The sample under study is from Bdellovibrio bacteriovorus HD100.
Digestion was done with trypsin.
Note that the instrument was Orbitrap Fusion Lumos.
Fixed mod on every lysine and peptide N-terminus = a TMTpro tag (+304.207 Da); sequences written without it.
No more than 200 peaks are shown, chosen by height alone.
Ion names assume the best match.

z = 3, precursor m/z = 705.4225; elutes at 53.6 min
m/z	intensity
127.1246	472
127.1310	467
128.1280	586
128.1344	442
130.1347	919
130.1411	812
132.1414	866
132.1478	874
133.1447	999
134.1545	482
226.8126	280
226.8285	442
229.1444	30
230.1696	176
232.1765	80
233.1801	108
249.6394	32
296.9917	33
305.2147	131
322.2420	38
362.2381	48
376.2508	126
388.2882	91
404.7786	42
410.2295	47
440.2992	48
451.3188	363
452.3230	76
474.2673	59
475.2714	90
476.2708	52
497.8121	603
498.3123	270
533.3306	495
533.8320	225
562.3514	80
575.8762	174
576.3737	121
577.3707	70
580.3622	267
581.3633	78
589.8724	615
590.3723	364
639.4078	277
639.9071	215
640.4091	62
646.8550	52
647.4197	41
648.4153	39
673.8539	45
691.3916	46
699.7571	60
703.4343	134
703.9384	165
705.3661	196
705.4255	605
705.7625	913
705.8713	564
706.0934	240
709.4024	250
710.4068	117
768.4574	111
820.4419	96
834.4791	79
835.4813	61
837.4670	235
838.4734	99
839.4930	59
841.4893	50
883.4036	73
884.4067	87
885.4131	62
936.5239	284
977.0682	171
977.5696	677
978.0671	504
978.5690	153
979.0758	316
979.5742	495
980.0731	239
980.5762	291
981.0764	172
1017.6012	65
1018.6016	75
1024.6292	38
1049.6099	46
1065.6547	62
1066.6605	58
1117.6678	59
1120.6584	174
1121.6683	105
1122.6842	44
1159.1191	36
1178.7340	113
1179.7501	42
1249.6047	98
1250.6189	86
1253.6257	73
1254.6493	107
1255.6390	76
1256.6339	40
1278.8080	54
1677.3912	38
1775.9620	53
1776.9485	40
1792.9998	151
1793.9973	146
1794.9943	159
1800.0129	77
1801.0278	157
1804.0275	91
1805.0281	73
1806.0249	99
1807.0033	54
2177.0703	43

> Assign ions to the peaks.
451.3188 = y1 | 580.3622 = y2 | 709.4024 = y3 | 837.4670 = y4 | 936.5239 = y5 | 1049.6099 = y6 | 1120.6584 = y7 | 376.2508 = b1 | 404.7786 = b2++ | 440.2992 = b3++ | 497.8121 = b4++ | 1065.6547 = b5 | 533.3306 = b5++ | 1178.7340 = b6 | 589.8724 = b6++ | 639.4078 = b7++ | 703.4343 = b8++ | 562.3514 = y2-H2O | 691.3916 = y3-H2O | 820.4419 = y4-NH3 | 410.2295 = y4-H2O++ | 699.7571 = p-NH3+++ | 705.4255 = p+++ | 305.2147 = intact tag | 127.1246 = tag reporter | 127.1310 = tag reporter | 128.1280 = tag reporter | 128.1344 = tag reporter | 130.1347 = tag reporter | 130.1411 = tag reporter | 132.1414 = tag reporter | 132.1478 = tag reporter | 133.1447 = tag reporter | 134.1545 = tag reporter | 452.3230 = y1 M+1 | 498.3123 = b4++ M+1 | 533.8320 = b5++ M+1 | 581.3633 = y2 M+1 | 590.3723 = b6++ M+1 | 639.9071 = b7++ M+1 | 640.4091 = b7++ M+2 | 703.9384 = b8++ M+1 | 705.7625 = p+++ M+1 | 706.0934 = p+++ M+2 | 710.4068 = y3 M+1 | 838.4734 = y4 M+1 | 1066.6605 = b5 M+1 | 1121.6683 = y7 M+1

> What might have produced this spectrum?
* AKADAIVQEEK (confidence 0.99)